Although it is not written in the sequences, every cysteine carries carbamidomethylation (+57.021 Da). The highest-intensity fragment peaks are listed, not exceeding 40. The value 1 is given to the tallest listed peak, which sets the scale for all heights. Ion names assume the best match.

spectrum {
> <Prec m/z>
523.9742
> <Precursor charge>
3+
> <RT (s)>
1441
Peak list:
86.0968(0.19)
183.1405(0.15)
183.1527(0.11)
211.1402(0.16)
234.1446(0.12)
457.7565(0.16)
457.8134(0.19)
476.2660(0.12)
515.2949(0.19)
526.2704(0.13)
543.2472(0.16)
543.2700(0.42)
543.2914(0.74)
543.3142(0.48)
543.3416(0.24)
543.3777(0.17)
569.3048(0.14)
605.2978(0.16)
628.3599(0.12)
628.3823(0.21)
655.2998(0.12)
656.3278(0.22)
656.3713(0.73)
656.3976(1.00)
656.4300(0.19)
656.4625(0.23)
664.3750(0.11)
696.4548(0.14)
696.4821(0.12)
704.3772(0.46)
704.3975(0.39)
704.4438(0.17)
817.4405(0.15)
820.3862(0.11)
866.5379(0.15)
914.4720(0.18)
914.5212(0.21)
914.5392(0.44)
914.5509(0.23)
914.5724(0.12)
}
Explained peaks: Imm-L/I (86.0968), y8++ (457.7565), y4 (476.2660), a5 (515.2949), b5-NH3 (526.2704), b5 (543.2914), y5 (605.2978), a6 (628.3823), b6 (656.3713), y6 (704.3772), y7 (817.4405), b8 (866.5379), y8 (914.5212)
Sequence: RSLGEIPIVESEIK - 0.90
Error: +14.9 ppm

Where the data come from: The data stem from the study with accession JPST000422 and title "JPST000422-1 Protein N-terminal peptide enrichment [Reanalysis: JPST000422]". Recorded for this sample: run type: fraction series; organism: Homo sapiens; strain: HEK293T; material: cells; extract: TrypN digest, SCX salt gradient fractionation; fraction: SCX fraction 31. Digested with trypsin. Note that the instrument was Orbitrap Fusion Lumos.